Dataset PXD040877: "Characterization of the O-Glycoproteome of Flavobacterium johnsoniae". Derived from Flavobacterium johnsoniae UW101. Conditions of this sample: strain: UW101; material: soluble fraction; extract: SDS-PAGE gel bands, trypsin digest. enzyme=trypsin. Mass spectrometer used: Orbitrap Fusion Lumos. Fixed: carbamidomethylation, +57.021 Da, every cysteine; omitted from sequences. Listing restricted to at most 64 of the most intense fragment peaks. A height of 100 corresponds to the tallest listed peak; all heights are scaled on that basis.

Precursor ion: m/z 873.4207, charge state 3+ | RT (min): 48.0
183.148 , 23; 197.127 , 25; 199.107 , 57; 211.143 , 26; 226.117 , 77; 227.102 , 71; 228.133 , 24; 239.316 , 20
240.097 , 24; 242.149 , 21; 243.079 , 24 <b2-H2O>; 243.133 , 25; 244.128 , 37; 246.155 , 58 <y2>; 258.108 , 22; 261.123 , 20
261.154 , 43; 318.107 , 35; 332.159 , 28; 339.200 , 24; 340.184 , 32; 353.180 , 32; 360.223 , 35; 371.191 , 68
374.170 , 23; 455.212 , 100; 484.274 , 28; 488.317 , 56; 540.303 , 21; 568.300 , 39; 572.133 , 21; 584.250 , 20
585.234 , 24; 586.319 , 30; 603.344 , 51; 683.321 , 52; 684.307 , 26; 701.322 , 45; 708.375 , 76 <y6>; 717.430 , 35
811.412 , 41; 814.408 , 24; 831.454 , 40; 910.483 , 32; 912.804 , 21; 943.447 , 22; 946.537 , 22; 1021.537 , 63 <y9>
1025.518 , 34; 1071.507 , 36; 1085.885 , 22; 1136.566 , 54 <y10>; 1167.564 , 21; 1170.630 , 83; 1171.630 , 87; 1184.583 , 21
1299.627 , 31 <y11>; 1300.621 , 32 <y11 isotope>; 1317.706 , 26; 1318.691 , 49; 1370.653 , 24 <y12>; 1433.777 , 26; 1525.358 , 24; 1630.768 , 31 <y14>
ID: [+42.0106]-M[+15.9949]AFELPQLPYAYDALEPHIDAR
Match probability: 90%
Modifications: acetylation on the N-terminus and oxidation on M1
Calculated mass: 2617.2523 Da
Matched intensity: 17%
Cleavages seen: 7 of 21
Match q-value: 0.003
Observed mass: 2617.240 Da
Residues the ladder does not order: M1-L8, P9-Y10, A14-E16, P17-D20, A21-R22